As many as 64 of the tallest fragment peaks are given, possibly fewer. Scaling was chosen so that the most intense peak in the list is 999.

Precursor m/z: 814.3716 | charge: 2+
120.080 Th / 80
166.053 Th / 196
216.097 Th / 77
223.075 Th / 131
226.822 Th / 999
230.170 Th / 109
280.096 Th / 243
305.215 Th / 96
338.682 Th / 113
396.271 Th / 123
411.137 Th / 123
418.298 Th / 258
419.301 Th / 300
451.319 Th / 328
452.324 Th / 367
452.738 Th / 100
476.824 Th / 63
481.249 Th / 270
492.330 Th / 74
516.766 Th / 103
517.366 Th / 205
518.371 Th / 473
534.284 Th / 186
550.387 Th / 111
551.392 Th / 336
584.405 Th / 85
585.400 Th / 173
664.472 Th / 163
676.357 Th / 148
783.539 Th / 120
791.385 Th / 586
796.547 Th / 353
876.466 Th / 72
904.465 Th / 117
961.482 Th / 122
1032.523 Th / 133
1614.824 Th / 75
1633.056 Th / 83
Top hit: [+304.2071]-NDAADLGAAGGMGGM[+15.9949]
Conf.: firm, 99%
Close rivals: n/a
Elemental formula: C58[13C]7H107N17[15N]2O25S2; Monoisotopic mass: 1626.7302 Da; Explained intensity: 28%; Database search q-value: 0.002; Stretches of unproven order: N1-D2, A9-G11
Fragment matches:
791.385	b5
280.096	y3
166.053	y1
534.284	b2
676.357	b4
1032.523	b8
223.075	y2
411.137	y4
961.482	b7
904.465	b6
305.215	whole tag
216.097	y3-CH4SO

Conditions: The protein sample was treated with trypsin for digestion. Instrument for these spectra: Orbitrap Fusion Lumos.